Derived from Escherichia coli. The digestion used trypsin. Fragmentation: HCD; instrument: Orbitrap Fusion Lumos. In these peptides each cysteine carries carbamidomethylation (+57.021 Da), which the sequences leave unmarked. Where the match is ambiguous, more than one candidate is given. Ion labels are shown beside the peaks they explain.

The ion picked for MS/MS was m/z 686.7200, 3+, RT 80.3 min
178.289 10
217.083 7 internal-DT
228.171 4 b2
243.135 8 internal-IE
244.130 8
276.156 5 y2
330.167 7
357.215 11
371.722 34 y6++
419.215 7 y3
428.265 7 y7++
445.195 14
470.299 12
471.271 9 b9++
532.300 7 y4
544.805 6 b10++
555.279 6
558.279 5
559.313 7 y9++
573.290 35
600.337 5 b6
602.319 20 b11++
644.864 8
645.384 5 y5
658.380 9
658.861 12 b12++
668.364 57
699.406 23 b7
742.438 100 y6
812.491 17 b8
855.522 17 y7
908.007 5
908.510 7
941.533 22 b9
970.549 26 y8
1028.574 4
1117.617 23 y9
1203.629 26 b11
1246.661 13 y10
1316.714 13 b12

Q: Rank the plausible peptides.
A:
#1 VKVGDTVIEFDLPLLE[Methyl]EK (0.85)

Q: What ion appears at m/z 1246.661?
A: m/z 1246.661 corresponds to y10, i.e. the last 10 residues (EFDLPLLEEK), charge 1+.

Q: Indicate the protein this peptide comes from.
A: PTS system glucose-specific EIIA component (crr, P69783), residues 114 to 131.

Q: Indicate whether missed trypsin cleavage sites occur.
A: The missed-cleavage count is 1, with no cut after K2.